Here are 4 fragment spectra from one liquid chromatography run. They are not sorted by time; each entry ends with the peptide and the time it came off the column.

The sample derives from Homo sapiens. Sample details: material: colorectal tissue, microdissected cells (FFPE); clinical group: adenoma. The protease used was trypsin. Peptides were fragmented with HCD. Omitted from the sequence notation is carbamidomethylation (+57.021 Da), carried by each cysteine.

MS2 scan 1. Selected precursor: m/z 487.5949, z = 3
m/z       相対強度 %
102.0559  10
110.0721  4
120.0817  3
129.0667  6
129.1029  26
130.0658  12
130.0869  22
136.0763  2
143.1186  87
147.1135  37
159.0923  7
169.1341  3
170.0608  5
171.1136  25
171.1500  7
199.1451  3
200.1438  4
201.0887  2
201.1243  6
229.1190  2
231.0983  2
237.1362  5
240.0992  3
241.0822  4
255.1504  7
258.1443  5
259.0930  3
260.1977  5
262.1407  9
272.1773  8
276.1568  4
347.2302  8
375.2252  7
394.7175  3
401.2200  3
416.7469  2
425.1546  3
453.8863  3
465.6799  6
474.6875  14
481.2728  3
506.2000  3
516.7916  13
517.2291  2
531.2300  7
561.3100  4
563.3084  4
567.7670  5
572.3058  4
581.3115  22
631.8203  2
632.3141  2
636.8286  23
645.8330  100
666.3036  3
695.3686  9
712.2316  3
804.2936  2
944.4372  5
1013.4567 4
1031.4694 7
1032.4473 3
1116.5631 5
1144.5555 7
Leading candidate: AVEEAERLSESLK, probability 99%
Matched peaks: 645.8330 y11^2+; 143.1186 a2; 147.1135 y1; 129.1029 y1-H2O; 171.1136 b2; 636.8286 y11-H2O^2+; 581.3115 y10^2+; 130.0869 y1-NH3; 516.7916 y9^2+; 102.0559 imm(E); 695.3686 y12^2+; 347.2302 y3; 201.1243 int LS; 260.1977 y2; 572.3058 y10-H2O^2+; 241.0822 int EE-H2O; 563.3084 y5; 481.2728 y8^2+; 259.0930 int EE; 416.7469 y7^2+; 231.0983 int EE-CO; 201.0887 int EA; 229.1190 int VE
RT: 92.3 min

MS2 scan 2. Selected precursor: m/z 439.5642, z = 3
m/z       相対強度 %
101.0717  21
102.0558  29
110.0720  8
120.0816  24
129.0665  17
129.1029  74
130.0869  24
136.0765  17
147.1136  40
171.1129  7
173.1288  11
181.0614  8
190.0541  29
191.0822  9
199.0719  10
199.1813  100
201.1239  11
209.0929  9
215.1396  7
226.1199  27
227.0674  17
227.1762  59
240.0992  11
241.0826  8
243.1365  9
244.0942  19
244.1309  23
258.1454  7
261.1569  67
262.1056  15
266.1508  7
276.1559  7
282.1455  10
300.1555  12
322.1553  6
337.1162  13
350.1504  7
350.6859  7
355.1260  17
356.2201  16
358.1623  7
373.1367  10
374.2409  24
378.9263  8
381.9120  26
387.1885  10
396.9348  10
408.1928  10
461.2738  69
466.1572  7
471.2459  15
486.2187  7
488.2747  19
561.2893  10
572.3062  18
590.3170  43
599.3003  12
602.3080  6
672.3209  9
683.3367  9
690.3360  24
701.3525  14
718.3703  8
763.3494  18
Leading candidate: IIEDQQESLNK, probability 99%
Matched peaks: 199.1813 a2; 129.1029 y1-H2O; 461.2738 y4; 261.1569 y2; 227.1762 b2; 590.3170 y5; 147.1136 y1; 102.0558 imm(E); 374.2409 y3; 130.0869 y1-NH3; 244.1309 y2-NH3; 101.0717 imm(Q); 244.0942 int DQ; 572.3062 y5-H2O; 355.1260 int EDQ-H2O; 356.2201 b3; 471.2459 b4; 701.3525 y6-NH3; 599.3003 b5; 201.1239 int SL; 173.1288 int SL-CO; 373.1367 int EDQ; 243.1365 int IE; 718.3703 y6; 486.2187 int IEDQ; 215.1396 int IE-CO; 358.1623 int IED; 350.6859 y6-H2O^2+
RT: 57.8 min

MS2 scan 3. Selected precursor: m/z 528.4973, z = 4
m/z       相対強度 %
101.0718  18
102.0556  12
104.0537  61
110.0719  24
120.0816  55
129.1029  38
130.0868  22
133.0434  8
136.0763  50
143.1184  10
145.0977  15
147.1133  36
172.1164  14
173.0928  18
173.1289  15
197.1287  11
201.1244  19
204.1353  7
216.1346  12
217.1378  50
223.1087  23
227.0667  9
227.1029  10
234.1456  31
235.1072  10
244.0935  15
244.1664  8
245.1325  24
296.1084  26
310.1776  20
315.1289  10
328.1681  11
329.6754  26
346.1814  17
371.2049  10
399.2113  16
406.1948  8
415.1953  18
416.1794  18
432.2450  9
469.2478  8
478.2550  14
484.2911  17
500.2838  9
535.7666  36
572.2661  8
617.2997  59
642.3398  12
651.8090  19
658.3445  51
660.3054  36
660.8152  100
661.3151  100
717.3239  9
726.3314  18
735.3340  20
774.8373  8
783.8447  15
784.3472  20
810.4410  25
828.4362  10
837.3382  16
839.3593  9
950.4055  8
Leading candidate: MLTAQDMSYDEARN[Deamidated]LHSK, probability 99%
Matched peaks: 661.3151 y11^2+ isotope; 660.8152 y11^2+; 104.0537 imm(M); 617.2997 y10^2+; 136.0763 imm(Y); 217.1378 a2; 129.1029 y1-H2O; 660.3054 b6; 147.1133 y1; 535.7666 y9^2+; 234.1456 y2; 245.1325 b2; 110.0719 imm(H); 130.0868 y1-NH3; 784.3472 y13^2+ isotope; 651.8090 y11-H2O^2+; 101.0718 imm(Q); 173.0928 int TA; 726.3314 y12^2+; 416.1794 int TAQD; 484.2911 y4; 346.1814 b3; 399.2113 b4-H2O; 145.0977 int TA-CO; 783.8447 y13^2+; 244.0935 int QD; 478.2550 y8^2+; 102.0556 imm(E); 216.1346 y2-H2O; 328.1681 b3-H2O; 371.2049 y3; 315.1289 int AQD; 839.3593 y14-NH3^2+; 717.3239 y12-H2O^2+; 469.2478 y8-H2O^2+; 774.8373 y13-H2O^2+
RT: 98.5 min

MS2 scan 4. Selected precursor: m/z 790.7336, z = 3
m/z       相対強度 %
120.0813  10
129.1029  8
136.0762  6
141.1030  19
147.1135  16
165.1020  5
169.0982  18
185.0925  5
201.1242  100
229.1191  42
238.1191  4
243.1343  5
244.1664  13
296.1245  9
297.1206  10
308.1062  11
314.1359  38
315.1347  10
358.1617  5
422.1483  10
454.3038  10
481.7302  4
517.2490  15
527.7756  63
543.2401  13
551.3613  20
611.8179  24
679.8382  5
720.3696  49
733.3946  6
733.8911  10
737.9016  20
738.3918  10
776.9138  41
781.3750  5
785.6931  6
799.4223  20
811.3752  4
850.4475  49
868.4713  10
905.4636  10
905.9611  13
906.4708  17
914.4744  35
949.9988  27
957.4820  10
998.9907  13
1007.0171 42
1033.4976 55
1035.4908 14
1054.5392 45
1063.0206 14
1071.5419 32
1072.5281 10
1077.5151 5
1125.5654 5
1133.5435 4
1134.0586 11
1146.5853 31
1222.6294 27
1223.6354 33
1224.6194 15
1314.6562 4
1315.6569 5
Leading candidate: DLENAQFSEIQMERQPPPLK, probability 99%
Matched peaks: 201.1242 a2; 850.4475 y14^2+; 229.1191 b2; 1007.0171 y17^2+; 776.9138 y13^2+; 914.4744 y15^2+; 1071.5419 y18^2+; 949.9988 y16^2+; 551.3613 y5; 906.4708 y15-NH3^2+ isotope; 147.1135 y1; 1063.0206 y18-NH3^2+; 905.9611 y15-NH3^2+; 543.2401 b5; 905.4636 y15-H2O^2+; 733.8911 y12^2+ isotope; 454.3038 y4; 120.0813 imm(F); 129.1029 y1-H2O; 733.3946 y12^2+; 243.1343 int LE; 358.1617 b3
RT: 144.4 min